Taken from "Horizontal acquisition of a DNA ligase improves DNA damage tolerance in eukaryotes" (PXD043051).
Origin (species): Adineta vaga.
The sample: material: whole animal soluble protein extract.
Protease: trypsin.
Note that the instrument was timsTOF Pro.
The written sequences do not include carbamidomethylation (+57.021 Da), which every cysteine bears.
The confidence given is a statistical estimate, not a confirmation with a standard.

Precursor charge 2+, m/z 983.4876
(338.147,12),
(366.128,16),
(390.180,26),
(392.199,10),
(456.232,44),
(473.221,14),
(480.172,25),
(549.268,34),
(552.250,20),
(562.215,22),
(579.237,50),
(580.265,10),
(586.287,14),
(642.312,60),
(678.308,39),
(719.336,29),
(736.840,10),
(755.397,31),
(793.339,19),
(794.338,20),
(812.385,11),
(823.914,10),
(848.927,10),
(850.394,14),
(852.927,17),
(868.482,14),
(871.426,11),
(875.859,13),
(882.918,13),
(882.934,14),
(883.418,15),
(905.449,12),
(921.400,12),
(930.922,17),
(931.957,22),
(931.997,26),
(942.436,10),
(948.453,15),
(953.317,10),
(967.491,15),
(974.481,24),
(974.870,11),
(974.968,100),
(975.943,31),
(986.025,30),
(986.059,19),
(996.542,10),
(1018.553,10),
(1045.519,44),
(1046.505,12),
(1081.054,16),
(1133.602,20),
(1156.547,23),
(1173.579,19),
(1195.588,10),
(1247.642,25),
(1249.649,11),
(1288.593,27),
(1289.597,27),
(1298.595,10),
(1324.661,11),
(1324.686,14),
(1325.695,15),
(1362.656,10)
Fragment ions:
  456.232 y4
  642.312 y5
  755.397 y6
  868.482 y7
  996.542 y8
  1133.602 y9
  1247.642 y10
  1362.656 y11
  390.180 b3
  719.336 b6
  1324.661 b11
  852.927 b14++
  473.221 b4-H2O
  974.481 p-H2O++
  974.968 p-NH3++
Candidates: {"NFQTLDNHQLLWHGSR": "99%"}
Precursor error: +0.1 ppm
Share of listed intensity explained: 33%
Measured neutral mass: 1964.961 Da